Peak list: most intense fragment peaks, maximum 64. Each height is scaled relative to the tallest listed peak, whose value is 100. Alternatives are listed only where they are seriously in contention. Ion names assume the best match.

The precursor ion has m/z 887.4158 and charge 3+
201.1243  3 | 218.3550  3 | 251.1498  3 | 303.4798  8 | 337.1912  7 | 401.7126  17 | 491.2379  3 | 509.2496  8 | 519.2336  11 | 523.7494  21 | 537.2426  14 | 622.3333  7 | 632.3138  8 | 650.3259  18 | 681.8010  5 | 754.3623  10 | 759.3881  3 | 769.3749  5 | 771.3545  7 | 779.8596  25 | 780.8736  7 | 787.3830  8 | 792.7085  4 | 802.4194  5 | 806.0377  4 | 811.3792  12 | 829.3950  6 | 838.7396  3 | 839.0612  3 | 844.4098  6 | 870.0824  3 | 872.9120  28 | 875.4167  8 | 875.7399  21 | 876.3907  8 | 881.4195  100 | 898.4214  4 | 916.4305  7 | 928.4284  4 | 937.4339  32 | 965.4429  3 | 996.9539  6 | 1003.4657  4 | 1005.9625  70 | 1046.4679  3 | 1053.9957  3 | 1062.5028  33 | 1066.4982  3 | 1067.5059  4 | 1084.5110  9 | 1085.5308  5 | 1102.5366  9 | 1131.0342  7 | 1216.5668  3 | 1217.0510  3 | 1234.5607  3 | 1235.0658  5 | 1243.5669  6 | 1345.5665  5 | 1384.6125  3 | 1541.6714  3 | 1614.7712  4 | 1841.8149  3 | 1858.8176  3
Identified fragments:
- 881.4195: precursor-H2O+++
- 1005.9625: y17++
- 1062.5028: y18++
- 937.4339: y16++
- 872.9120: y15++
- 779.8596: y13++
- 523.7494: y8++
- 650.3259: b6
- 401.7126: y6++
- 537.2426: b5
- 811.3792: y21+++
- 519.2336: b5-H2O
- 1084.5110: b10-H2O
- 1102.5366: b10
- 787.3830: b7
- 632.3138: b6-H2O
- 509.2496: a5
- 1131.0342: y19++
- 337.1912: y5++
- 622.3333: a6
- 916.4305: b8
- 771.3545: y13-NH3++
- 1243.5669: b22++
- 996.9539: y17-H2O++
- 829.3950: y14++
- 681.8010: y11++
- 1345.5665: y11-NH3
- 1235.0658: b22-H2O++ isotope
- 769.3749: b7-H2O
- 802.4194: y6
- 898.4214: b8-H2O
- 1003.4657: b9
- 928.4284: y16-H2O++
- 1216.5668: y21++
- 1858.8176: b17
- 201.1243: a2
- 759.3881: a7
- 251.1498: internal-HL
- 1841.8149: b17-NH3
- 1053.9957: y18-NH3++
- 1234.5607: b22-H2O++
Match: EVGNHLHESVPVSNDEDENRVER
P(correct): 0.99
Formula: C108H170N36O43
Explained intensity: 81%
From protein: serine--tRNA ligase (SerRS, Q9VQL1)
Taxon: Drosophila melanogaster
Observed mass: 2659.226 Da

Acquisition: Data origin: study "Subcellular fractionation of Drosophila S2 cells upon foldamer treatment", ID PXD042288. The sample was taken from Drosophila melanogaster. Digestion enzyme: trypsin. Spectra from Q Exactive HF, fragmentation method HCD.